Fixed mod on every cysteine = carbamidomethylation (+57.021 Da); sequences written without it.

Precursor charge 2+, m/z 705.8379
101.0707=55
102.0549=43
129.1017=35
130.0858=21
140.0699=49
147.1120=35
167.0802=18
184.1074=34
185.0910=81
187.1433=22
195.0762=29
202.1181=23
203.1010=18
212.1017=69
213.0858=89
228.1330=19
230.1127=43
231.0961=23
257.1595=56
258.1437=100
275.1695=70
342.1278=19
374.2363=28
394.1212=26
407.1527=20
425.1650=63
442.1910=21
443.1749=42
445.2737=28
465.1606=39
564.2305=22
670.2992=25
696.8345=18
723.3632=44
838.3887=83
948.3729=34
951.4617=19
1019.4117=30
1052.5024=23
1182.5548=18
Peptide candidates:
* QTETIDYDAVQK - 99%
Calculated mass: 1409.6674 Da
Backbone bonds with an ion: 7 of 11
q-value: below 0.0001
Residues whose order the peaks leave open: Q1-T2, E3-I5, Y7-D8
Peak assignments:
101.0707=55 a1
102.0549=43 imm. E
129.1017=35 y1-H2O
130.0858=21 y1-NH3
140.0699=49 ?
147.1120=35 y1
167.0802=18 ?
184.1074=34 ?
185.0910=81 ?
187.1433=22 ?
195.0762=29 ?
202.1181=23 a2
203.1010=18 int TE-CO
212.1017=69 b2-H2O
213.0858=89 b2-NH3
228.1330=19 int VQ
230.1127=43 b2
231.0961=23 int TE
257.1595=56 y2-H2O
258.1437=100 y2-NH3
275.1695=70 y2
342.1278=19 b3-NH3
374.2363=28 y3
394.1212=26 int DYD
407.1527=20 ?
425.1650=63 ?
442.1910=21 b4-H2O
443.1749=42 b4-NH3
445.2737=28 y4
465.1606=39 int DYDA
564.2305=22 ?
670.2992=25 b6-H2O
696.8345=18 prec-H2O 2+
723.3632=44 y6
838.3887=83 y7
948.3729=34 ?
951.4617=19 ?
1019.4117=30 ?
1052.5024=23 ?
1182.5548=18 ?

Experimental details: The analysed material came from Nitrospira moscoviensis. Conditions of this sample: run type: fraction series; strain: M-1; genome: NZ_CP011801.1; material: cells; medium: NOB mineral salts medium with nitrite; setting: membrane bioreactor, steady state; extract: soluble protein fraction, high pH reversed-phase fractionated; fraction: high pH fraction 8. Protease used: trypsin. What were the spectra measured on? Q Exactive.